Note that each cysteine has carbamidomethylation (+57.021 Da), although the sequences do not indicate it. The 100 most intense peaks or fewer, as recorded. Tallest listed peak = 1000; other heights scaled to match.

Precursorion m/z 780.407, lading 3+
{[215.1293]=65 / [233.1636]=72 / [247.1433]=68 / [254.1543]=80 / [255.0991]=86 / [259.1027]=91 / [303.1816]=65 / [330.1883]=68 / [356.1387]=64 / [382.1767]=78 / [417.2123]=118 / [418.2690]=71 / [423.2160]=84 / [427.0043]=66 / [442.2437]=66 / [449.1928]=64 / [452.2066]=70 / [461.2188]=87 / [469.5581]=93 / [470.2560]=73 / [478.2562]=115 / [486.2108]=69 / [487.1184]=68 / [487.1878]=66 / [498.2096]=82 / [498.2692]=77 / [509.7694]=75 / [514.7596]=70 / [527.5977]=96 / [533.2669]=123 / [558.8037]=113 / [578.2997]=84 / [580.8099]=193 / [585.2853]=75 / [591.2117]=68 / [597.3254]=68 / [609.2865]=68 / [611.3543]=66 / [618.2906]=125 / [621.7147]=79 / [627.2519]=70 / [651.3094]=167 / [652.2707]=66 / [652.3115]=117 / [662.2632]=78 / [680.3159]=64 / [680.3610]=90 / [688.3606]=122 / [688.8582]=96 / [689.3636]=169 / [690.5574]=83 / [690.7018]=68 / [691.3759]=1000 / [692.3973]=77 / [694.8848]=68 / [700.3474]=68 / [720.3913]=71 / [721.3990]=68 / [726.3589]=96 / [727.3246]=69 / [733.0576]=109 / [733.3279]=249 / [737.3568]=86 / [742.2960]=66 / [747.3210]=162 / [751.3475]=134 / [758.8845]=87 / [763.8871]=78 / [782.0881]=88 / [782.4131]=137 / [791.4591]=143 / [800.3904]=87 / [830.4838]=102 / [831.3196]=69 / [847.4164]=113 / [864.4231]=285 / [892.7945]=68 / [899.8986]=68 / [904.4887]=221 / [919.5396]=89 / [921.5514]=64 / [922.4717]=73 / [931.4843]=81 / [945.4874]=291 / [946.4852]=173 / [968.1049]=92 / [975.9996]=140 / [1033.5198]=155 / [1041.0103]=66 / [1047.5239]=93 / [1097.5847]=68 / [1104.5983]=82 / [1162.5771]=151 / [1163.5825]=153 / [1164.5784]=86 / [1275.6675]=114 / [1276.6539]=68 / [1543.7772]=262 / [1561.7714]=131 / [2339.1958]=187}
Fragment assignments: 247.14 b2; 418.27 y4; 461.22 b4-H2O; 578.30 y5; 691.38 y6; 733.33 b7-H2O; 751.35 b7; 847.42 b8-NH3; 864.42 b8; 904.49 y8; 922.47 y17-NH3^2; 945.49 b9-H2O; 946.49 b9-H2O isotope; 1033.52 y9; 1047.52 b10-NH3; 1162.58 y10; 1163.58 y10 isotope; 1164.58 y10 2nd isotope; 1275.67 y11; 2339.20 prec
Plausible peptides:
1. VFTMASNLVTIEENVICSALK | very strong, 99%
Molecular formula: C102H171N25O33S2
Calculated mass: 2338.1913 Da
Intensity explained: 34%
Bond coverage: 10 of 20
Observed mass: 2338.199 Da

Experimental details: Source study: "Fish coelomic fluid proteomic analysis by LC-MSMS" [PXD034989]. Protease: trypsin. The mass spectrometer used for acquisition was timsTOF Pro.